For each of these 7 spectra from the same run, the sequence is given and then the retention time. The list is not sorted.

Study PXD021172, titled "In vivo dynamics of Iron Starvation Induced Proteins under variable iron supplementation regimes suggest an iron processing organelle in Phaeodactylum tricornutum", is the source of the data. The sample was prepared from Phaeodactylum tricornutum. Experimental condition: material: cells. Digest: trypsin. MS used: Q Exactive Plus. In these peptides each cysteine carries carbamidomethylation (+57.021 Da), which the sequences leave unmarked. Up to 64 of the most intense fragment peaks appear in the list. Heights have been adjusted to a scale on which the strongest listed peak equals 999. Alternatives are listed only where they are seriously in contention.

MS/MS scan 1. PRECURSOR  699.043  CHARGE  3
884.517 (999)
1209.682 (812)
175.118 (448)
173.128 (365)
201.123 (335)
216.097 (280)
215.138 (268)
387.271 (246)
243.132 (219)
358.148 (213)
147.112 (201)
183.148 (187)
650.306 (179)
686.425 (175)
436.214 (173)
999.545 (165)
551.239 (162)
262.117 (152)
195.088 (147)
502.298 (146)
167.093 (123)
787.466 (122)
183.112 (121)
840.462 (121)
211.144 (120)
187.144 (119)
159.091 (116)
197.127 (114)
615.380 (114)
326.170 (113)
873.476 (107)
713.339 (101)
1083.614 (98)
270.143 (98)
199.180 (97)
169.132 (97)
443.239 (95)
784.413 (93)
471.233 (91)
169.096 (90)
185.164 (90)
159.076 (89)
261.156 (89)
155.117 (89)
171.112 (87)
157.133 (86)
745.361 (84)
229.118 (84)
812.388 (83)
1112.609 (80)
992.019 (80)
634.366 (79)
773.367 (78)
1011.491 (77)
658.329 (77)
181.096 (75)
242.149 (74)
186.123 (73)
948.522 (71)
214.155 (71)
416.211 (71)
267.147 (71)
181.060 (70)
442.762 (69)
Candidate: LSSQLYGHPLDPTAIDIVR
ID confidence: 0.99
Ion assignments: 167.093 is internal GH-CO, 173.128 is a2, 175.118 is y1, 183.112 is b2-H2O, 183.148 is internal PL-CO, 195.088 is internal GH, 201.123 is b2, 211.144 is internal PL, 214.155 is internal QL-CO, 216.097 is internal SQ, 229.118 is internal LD, 242.149 is internal QL, 270.143 is b3-H2O, 326.170 is internal PLD, 358.148 is internal YGH, 387.271 is y3, 416.211 is b4, 442.762 is y8++, 471.233 is internal LYGH, 502.298 is y4, 615.380 is y5, 787.466 is y7, 840.462 is y15++, 884.517 is y8, 999.545 is y9, 1209.682 is y11
Elution time: 56.1 minutes

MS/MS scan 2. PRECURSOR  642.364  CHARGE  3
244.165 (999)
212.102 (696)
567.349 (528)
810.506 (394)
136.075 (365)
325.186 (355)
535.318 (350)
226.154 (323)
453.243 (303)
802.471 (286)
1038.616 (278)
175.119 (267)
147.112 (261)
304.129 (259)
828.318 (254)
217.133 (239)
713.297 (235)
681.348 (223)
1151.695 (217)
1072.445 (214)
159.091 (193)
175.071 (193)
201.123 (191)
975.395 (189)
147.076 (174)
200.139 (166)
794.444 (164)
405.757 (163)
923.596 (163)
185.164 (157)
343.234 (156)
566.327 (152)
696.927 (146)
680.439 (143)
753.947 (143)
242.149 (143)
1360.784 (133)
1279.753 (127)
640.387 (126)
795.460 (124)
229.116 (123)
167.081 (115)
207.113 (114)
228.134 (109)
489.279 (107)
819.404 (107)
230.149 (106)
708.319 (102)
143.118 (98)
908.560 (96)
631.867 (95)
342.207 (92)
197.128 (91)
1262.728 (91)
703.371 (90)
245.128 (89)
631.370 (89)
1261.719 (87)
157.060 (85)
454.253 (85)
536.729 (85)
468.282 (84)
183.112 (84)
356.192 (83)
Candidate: SSFPNLQIDLPKLEVPK
ID confidence: 0.99
Ion assignments: 147.076 is a2, 147.112 is y1, 157.060 is b2-H2O, 175.071 is b2, 226.154 is y2-H2O, 244.165 is y2, 304.129 is b3-H2O, 325.186 is internal PNL, 343.234 is y3, 356.192 is internal NLQ, 405.757 is y7++, 453.243 is internal PNLQ, 468.282 is internal PKLE, 535.318 is y14+++, 566.327 is internal PNLQI, 567.349 is y5-H2O, 631.867 is y11-NH3++, 640.387 is y11++, 696.927 is y12++, 753.947 is y13++, 802.471 is y14++, 810.506 is y7, 923.596 is y8, 1038.616 is y9, 1151.695 is y10, 1262.728 is y11-NH3, 1279.753 is y11
Elution time: 66.1 minutes

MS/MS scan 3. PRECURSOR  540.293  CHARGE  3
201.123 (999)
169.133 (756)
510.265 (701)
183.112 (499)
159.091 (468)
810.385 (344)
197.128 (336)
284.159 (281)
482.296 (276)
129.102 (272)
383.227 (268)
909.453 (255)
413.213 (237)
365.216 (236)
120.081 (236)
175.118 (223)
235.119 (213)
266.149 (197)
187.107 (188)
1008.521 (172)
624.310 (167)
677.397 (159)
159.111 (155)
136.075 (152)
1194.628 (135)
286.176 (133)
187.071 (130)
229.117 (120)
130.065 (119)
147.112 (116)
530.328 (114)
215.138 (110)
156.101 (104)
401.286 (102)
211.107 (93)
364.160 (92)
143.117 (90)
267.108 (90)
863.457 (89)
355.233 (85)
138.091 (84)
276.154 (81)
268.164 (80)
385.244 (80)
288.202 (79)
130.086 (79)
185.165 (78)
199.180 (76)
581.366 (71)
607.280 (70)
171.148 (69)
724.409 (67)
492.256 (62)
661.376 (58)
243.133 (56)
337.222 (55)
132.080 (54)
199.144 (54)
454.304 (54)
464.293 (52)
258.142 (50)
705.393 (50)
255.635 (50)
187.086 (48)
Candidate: EVPVSVVVWNPHEK
ID confidence: 0.99
Ion assignments: 129.102 is y1-H2O, 130.086 is y1-NH3, 147.112 is y1, 159.091 is imm(W), 201.123 is a2, 211.107 is b2-H2O, 229.117 is b2, 255.635 is y4++, 258.142 is y2-H2O, 266.149 is internal PVS-H2O, 268.164 is internal VSV-H2O, 276.154 is y2, 284.159 is internal PVS, 286.176 is internal VSV, 364.160 is internal PHE, 383.227 is internal VPVS, 385.244 is internal VSVV, 413.213 is y3, 482.296 is internal PVSVV, 492.256 is y4-H2O, 510.265 is y4, 581.366 is internal PVSVVV, 607.280 is y5-NH3, 624.310 is y5, 810.385 is y6, 909.453 is y7, 1008.521 is y8, 1194.628 is y10
Elution time: 44.9 minutes

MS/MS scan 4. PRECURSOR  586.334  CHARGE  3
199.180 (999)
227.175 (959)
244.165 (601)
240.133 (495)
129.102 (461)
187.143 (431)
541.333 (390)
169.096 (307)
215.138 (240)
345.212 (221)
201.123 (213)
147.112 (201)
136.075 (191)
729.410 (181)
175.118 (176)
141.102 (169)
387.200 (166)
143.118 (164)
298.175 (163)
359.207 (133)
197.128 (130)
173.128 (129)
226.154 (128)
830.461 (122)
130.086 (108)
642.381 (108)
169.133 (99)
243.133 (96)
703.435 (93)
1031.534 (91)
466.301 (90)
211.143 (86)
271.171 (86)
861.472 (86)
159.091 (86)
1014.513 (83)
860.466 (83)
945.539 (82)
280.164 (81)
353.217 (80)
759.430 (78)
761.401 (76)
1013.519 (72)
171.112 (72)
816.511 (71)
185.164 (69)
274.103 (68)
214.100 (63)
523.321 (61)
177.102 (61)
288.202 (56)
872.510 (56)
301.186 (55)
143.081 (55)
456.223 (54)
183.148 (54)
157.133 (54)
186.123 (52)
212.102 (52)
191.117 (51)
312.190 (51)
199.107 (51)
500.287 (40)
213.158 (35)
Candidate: IIIPAAFSNTSTPVTPK
ID confidence: 0.99
Ion assignments: 129.102 is y1-H2O, 130.086 is y1-NH3, 141.102 is internal PA-CO, 143.081 is internal AA, 147.112 is y1, 169.096 is internal PA, 169.133 is internal PV-CO, 171.112 is internal TP-CO, 173.128 is internal VT-CO, 183.148 is internal IP-CO, 197.128 is internal PV, 199.107 is internal TP, 199.180 is a2, 201.123 is internal VT, 211.143 is internal IP, 226.154 is y2-H2O, 227.175 is b2, 240.133 is internal PAA, 244.165 is y2, 271.171 is y5++, 280.164 is internal TPV-H2O, 298.175 is internal TPV, 345.212 is y3, 353.217 is internal IPAA, 387.200 is internal PAAF, 523.321 is y5-H2O, 541.333 is y5, 642.381 is y6, 729.410 is y7, 830.461 is y8, 1013.519 is y10-H2O, 1014.513 is y10-NH3, 1031.534 is y10
Elution time: 56.6 minutes

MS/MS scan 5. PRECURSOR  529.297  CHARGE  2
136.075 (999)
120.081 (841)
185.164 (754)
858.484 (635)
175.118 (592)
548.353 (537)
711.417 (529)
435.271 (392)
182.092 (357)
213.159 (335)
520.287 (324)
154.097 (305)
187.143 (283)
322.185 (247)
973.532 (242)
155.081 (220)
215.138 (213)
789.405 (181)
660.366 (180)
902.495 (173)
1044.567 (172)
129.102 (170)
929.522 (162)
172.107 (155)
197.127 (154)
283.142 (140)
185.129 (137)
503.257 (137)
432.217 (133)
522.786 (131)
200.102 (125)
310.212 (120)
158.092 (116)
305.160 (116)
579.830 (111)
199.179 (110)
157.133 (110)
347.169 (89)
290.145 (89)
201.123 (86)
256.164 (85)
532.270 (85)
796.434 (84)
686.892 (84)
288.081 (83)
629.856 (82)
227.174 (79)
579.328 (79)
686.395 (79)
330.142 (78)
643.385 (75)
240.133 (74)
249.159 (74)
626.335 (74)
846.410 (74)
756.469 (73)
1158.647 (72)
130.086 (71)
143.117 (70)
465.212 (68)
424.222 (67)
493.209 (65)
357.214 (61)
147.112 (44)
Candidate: QAFYLIFR
ID confidence: 0.99
Ion assignments: 120.081 is imm(F), 136.075 is imm(Y), 158.092 is y1-NH3, 172.107 is a2, 175.118 is y1, 182.092 is b2-H2O, 199.179 is internal LI-CO, 200.102 is b2, 227.174 is internal LI, 305.160 is y2-NH3, 322.185 is y2, 330.142 is b3-NH3, 347.169 is b3, 424.222 is internal FYL, 435.271 is y3, 493.209 is b4-NH3, 520.287 is prec-H2O++, 548.353 is y4, 711.417 is y5, 858.484 is y6, 929.522 is y7
Elution time: 63.1 minutes

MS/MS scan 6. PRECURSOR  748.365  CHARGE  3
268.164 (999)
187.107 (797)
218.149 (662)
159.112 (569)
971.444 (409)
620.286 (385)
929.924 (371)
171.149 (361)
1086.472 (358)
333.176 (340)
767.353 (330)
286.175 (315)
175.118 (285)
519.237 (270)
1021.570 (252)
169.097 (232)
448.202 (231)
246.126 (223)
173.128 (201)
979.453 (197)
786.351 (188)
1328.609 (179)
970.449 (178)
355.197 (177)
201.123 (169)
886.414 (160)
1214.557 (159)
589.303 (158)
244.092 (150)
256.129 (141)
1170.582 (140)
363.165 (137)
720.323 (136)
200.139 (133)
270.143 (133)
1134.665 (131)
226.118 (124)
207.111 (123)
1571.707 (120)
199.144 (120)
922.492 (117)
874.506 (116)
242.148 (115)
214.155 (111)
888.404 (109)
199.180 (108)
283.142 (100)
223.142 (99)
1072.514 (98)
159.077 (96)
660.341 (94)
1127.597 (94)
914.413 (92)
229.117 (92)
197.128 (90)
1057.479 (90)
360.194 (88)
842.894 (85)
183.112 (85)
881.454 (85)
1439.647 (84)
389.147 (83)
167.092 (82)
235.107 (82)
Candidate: VSVVSSIDQNKDGFFTADDAK
ID confidence: 0.99
Ion assignments: 159.112 is a2, 167.092 is y3++, 169.097 is b2-H2O, 171.149 is internal VV-CO, 187.107 is b2, 199.144 is internal VV, 200.139 is y2-H2O, 201.123 is y2-NH3, 218.149 is y2, 229.117 is internal ID, 244.092 is internal DQ, 268.164 is b3-H2O, 286.175 is b3, 333.176 is y3, 448.202 is y4, 519.237 is y5, 620.286 is y6, 720.323 is y13-NH3++, 767.353 is y7, 786.351 is y14++, 842.894 is y15++, 886.414 is y16++, 914.413 is y8, 929.924 is y17++, 970.449 is y18-H2O++, 971.444 is y9, 979.453 is y18++, 1072.514 is y20++, 1086.472 is y10, 1214.557 is y11, 1328.609 is y12, 1439.647 is y13-NH3, 1571.707 is y14
Elution time: 48.4 minutes

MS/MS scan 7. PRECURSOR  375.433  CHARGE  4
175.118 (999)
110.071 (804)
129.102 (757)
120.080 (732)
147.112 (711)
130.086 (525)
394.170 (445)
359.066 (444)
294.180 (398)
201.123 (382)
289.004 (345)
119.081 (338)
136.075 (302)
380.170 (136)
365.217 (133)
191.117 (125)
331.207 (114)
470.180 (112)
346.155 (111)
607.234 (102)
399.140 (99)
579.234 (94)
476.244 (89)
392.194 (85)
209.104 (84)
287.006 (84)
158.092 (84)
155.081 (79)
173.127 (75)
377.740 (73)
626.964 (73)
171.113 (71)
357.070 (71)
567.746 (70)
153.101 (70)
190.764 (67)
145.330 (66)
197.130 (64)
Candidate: TCHAHPTLSEAFK
ID confidence: 0.99
Ion assignments: 110.071 is imm(H), 120.080 is imm(F), 129.102 is y1-H2O, 130.086 is y1-NH3, 147.112 is y1, 173.127 is internal LS-CO, 201.123 is internal LS, 209.104 is internal HA, 294.180 is y2, 365.217 is y3, 394.170 is b7-H2O++, 399.140 is b3, 470.180 is b4, 476.244 is y4-H2O, 567.746 is b10++, 607.234 is b5
Elution time: 18.8 minutes